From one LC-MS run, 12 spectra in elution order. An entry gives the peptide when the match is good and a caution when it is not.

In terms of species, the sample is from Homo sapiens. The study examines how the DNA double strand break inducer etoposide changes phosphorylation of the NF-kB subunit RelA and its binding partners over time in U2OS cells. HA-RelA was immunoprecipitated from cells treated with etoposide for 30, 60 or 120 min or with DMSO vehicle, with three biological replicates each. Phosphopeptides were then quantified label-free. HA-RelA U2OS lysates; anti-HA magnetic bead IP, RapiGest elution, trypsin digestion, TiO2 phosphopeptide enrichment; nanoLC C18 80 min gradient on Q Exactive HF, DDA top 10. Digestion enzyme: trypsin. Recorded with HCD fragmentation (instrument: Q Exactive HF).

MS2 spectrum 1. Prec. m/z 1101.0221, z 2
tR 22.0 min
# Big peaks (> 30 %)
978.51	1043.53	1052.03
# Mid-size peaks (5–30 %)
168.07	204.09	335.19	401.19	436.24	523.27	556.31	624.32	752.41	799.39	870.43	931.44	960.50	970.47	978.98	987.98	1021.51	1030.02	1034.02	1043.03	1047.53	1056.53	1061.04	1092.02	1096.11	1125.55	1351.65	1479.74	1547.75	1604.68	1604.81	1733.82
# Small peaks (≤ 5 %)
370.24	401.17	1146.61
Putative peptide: KLGAGEGGEASVS[Phospho]PEKTSTTSK 0.99
Formula: C87H150N25O39P | Matched intensity: 68% | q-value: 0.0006 | Residues whose order the peaks leave open: K1-A4, G5-E6, G7-E9, S11-V12, P14-E15, T20-K22
Ion assignments:
335.19	y3+
370.24	b4+
436.24	y4+
523.27	y5+
556.31	b6+
624.32	y6+
752.41	y7+
799.39	b9+
870.43	b10+
931.44	y20-H3PO4++
960.50	y9-H2O+
978.51	y9+
978.98	b21-H3PO4++
987.98	y21-H3PO4++
1047.53	y10-H3PO4+
1052.03	precursor-H3PO4++
1056.53	b12+
1092.02	precursor-H2O++
1125.55	b13-H3PO4+
1146.61	y11-H3PO4+
1351.65	b15-H3PO4+
1479.74	b16-H3PO4+
1547.75	y16-H3PO4+
1733.82	y18-H3PO4+

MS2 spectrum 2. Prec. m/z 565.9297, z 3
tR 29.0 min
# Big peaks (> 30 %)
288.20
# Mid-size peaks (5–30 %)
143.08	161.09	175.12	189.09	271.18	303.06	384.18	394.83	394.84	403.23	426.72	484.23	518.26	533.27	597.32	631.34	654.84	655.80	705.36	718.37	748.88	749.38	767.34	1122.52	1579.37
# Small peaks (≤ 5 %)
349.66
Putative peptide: TSTDRHS[Phospho]LSLDDIR 0.98
Formula: C65H111N22O29P | Matched intensity: 80% | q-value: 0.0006 | Residues whose order the peaks leave open: T1-S2, T3-H6, S7-L8
Ion assignments:
161.09	a2+
175.12	y1+
189.09	b2+
271.18	y2-NH3+
288.20	y2+
349.66	b6++
384.18	b7-H3PO4++
403.23	y3+
484.23	b9-H3PO4++
518.26	y4+
533.27	precursor-H3PO4+++
597.32	y10-H3PO4++
631.34	y5+
654.84	y11-H3PO4++
655.80	b12-H3PO4++
705.36	y12-H3PO4++
718.37	y6+
748.88	y13-H3PO4++
749.38	y13-H3PO4++ isotope
767.34	b7-H3PO4+

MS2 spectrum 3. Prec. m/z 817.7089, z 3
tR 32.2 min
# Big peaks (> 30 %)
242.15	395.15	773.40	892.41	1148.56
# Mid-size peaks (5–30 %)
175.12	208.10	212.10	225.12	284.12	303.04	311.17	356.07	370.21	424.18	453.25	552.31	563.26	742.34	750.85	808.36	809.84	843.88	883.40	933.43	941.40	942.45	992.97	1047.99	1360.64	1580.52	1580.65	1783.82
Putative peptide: LQQTVPADAS[Phospho]PDSKC[Carbamidomethyl]PIC[Carbamidomethyl]LDR 0.99
Formula: C98H164N29O38PS2 | Matched intensity: 69% | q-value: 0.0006 | Residues whose order the peaks leave open: L1-Q2, T4-V5, P6-S10, P11-D12, S13-K14, P16-I17, C18-D20
Ion assignments:
175.12	y1+
225.12	b2-NH3+
242.15	b2+
284.12	int(PAD)
370.21	b3+
453.25	b4-H2O+
552.31	b5-H2O+
563.26	y4+
773.40	y6+
808.36	y14-H3PO4++
843.88	y15-H3PO4++
892.41	y16-H3PO4++
933.43	y7+
941.40	y16++
1148.56	y9+
1360.64	y11+
1580.65	y13-H2O+
1783.82	y16-H3PO4+

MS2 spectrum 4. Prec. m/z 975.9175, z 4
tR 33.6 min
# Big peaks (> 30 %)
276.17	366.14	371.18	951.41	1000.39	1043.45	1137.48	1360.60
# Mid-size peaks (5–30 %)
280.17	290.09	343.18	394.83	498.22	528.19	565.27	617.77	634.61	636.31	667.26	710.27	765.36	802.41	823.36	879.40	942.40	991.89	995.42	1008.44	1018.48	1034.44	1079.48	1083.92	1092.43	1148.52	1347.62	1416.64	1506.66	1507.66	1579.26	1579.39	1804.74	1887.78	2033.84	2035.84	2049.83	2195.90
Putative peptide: AGADIHAENEEPLC[Carbamidomethyl]PLPSPPTSDSDS[Phospho]DSEGPEKDTR 0.30 / AGADIHAENEEPLC[Carbamidomethyl]PLPSPPTSDS[Phospho]DSDSEGPEKDTR 0.25 / AGADIHAENEEPLC[Carbamidomethyl]PLPSPPTS[Phospho]DSDSDSEGPEKDTR 0.20 / AGADIHAENEEPLC[Carbamidomethyl]PLPSPPT[Phospho]SDSDSDSEGPEKDTR 0.10
Ion assignments, assuming the first:
276.17	y2+
371.18	int(PLC[Carbamidomethyl])
498.22	int(PPTSD)
565.27	b6+
617.77	b12++
636.31	b7+
667.26	y18+++
765.36	b8+
802.41	y7+
879.40	b9+
991.89	y18-NH3++
1000.39	y18++
1008.44	b10+
1018.48	y9+
1043.45	y20-H3PO4++
1083.92	y20-NH3++
1092.43	y20++
1137.48	b11+
1148.52	y22-H3PO4++
1347.62	b13+
1507.66	b14+
1804.74	y17-H3PO4+

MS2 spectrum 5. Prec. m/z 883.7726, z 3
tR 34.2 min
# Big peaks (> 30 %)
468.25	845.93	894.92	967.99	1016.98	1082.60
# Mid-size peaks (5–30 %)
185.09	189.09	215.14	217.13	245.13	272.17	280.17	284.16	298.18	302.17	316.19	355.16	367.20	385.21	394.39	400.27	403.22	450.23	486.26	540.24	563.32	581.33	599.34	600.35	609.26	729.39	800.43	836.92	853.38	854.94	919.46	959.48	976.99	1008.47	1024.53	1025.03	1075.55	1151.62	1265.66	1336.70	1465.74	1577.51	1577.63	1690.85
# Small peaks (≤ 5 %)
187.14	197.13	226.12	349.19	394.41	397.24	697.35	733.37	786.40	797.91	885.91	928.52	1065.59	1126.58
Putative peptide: STLTTLPFPGAEANS[Phospho]PGKAEAEKPR 0.99
Formula: C112H182N31O41P | Matched intensity: 73% | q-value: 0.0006 | Residues whose order the peaks leave open: S1-T2, T5-L6, P7-F8, P9-S15, P16-G17, A21-E22, P24-R25
Ion assignments:
187.14	int(TL-CO)
189.09	b2+
197.13	int(TL-H2O)
215.14	int(TL)
217.13	int(PF-CO)
226.12	int(PGA)
245.13	int(PF)
272.17	y2+
284.16	b3-H2O+
298.18	int(TLT-H2O)
302.17	b3+
316.19	int(TLT)
355.16	int(PGAE)
385.21	b4-H2O+
400.27	y3+
403.22	b4+
486.26	b5-H2O+
540.24	int(PGAEAN)
599.34	b6-H2O+
600.35	y5+
729.39	y6+
733.37	y14-H3PO4++
800.43	y7+
845.93	y17-H3PO4++
885.91	y17-H2O++
894.92	y17++
919.46	y18-H3PO4++
928.52	y8+
967.99	y19-H3PO4++
1008.47	y19-NH3++
1016.98	y19++
1024.53	y20-H3PO4++
1025.03	y20-H3PO4++ isotope
1082.60	y10+
1151.62	y11-H3PO4+
1265.66	y12-H3PO4+
1336.70	y13-H3PO4+
1465.74	y14-H3PO4+
1690.85	y17-H3PO4+

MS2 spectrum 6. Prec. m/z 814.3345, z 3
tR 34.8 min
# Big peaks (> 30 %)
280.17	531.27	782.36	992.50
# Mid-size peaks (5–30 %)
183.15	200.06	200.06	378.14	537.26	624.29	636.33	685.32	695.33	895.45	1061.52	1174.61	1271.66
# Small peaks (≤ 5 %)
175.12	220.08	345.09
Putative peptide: C[Carbamidomethyl]SDNSSYEEPLS[Phospho]PISASSSTSR 0.90
Formula: C94H150N27O45PS | Matched intensity: 85% | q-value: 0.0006 | Residues whose order the peaks leave open: C1-E9, P10-S12, S18-S21
Ion assignments:
175.12	y1+
220.08	a2+
345.09	b3-H2O+
378.14	int(PLS[Phospho])
531.27	y11-H3PO4++
537.26	y5+
624.29	y6+
636.33	y13-H3PO4++
685.32	y13++
695.33	y7+
782.36	y8+
895.45	y9+
992.50	y10+
1061.52	y11-H3PO4+
1174.61	y12-H3PO4+
1271.66	y13-H3PO4+

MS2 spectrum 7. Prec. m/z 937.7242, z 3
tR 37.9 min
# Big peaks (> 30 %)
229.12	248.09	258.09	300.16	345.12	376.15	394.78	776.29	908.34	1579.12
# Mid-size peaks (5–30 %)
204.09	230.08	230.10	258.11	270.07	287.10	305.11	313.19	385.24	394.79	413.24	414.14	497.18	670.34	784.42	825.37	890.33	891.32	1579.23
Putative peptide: VEALQEGPGGC[Carbamidomethyl]GATAQS[Phospho]PLPC[Carbamidomethyl]SSTAGDN 0.85 / VEALQEGPGGC[Carbamidomethyl]GAT[Phospho]AQSPLPC[Carbamidomethyl]SSTAGDN 0.05
Formula: C109H176N33O48PS2 | Matched intensity: 62% | Residues whose order the peaks leave open: V1-E2, Q5-E6, G7-L19, P20-T24, D27-N28
Ion assignments, assuming the first:
229.12	b2+
230.08	y2-H2O+
230.10	int(PC[Carbamidomethyl]-CO)
248.09	y2+
258.09	int(PC[Carbamidomethyl])
258.11	int(QE)
287.10	y3-H2O+
300.16	b3+
305.11	y3+
313.19	int(ALQ)
345.12	int(PC[Carbamidomethyl]S)
376.15	y4+
385.24	a4+
413.24	b4+
670.34	b6+
890.33	y9-H2O+
891.32	y9-NH3+
908.34	y9+

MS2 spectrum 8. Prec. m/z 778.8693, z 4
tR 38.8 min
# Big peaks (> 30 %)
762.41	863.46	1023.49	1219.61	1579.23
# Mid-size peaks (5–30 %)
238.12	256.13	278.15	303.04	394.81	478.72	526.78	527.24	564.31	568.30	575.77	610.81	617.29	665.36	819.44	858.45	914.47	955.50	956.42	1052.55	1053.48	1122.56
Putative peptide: VSGTLDT[Phospho]PEKTVDSQGPTPVC[Carbamidomethyl]TPTFLER 0.30 / VS[Phospho]GTLDTPEKTVDSQGPTPVC[Carbamidomethyl]TPTFLER 0.20 / VSGTLDTPEKTVDS[Phospho]QGPTPVC[Carbamidomethyl]TPTFLER 0.10 / VSGTLDTPEKTVDSQGPT[Phospho]PVC[Carbamidomethyl]TPTFLER 0.10 / something else 0.30
Ion assignments, assuming the first:
238.12	int(GPT-H2O)
256.13	int(GPT)
564.31	y4+
665.36	y5+
762.41	y6+
863.46	y7+
1023.49	y8+
1122.56	y9+
1219.61	y10+

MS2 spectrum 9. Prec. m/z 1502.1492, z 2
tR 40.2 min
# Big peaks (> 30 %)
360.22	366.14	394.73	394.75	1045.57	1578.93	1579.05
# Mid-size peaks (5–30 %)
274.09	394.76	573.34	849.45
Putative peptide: TEEEPVSGSSGSWDQS[Phospho]SQPVFENVNVK 0.10 / TEEEPVSGSSGSWDQSS[Phospho]QPVFENVNVK 0.10 / TEEEPVSGSSGS[Phospho]WDQSSQPVFENVNVK 0.10 / TEEEPVSGSS[Phospho]GSWDQSSQPVFENVNVK 0.10 / something else 0.60
Ion assignments, assuming the first:
360.22	y3+
573.34	y5+
849.45	y7+
1045.57	y9+

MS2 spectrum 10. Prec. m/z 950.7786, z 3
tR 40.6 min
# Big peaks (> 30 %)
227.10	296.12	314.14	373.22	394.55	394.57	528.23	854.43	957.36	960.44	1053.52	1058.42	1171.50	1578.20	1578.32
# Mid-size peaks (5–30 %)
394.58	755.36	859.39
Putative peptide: APSAGLEEVAQPESVDVITSQSDS[Phospho]PTR 0.60 / APSAGLEEVAQPESVDVITSQS[Phospho]DSPTR 0.25 / something else 0.15
Ion assignments, assuming the first:
227.10	int(PE)
296.12	int(PES-H2O)
314.14	int(PES)
373.22	y3+
528.23	int(PESVD)
755.36	b8+
854.43	b9+
859.39	y8-H3PO4+
957.36	y8+
960.44	y9-H3PO4+
1053.52	b11+
1058.42	y9+
1171.50	y10+

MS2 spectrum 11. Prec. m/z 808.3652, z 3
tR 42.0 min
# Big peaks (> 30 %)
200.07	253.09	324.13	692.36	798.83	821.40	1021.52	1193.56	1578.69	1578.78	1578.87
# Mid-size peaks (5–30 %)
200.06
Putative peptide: DHAPSIPTS[Phospho]PFGDSLESSTELR 0.55 / DHAPS[Phospho]IPTSPFGDSLESSTELR 0.30 / DHAPSIPT[Phospho]SPFGDSLESSTELR 0.05
Ion assignments, assuming the first:
253.09	b2+
324.13	b3+
692.36	y6+
821.40	y7+
1021.52	y9+
1193.56	y11+

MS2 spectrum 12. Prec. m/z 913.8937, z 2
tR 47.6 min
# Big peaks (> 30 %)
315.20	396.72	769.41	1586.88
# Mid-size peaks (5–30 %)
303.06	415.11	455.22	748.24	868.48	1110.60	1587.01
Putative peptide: S[Phospho]DDDGFEIVPIEDPAK 0.90
Formula: C76H116N17O33P | Matched intensity: 63% | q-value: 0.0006 | Residues whose order the peaks leave open: S1-F6, E7-I8, P10-D13, P14-K16
Ion assignments:
315.20	y3+
415.11	b4-H3PO4+
455.22	int(PIED)
748.24	b7-H3PO4+
769.41	y7+
868.48	y8+
1110.60	y10+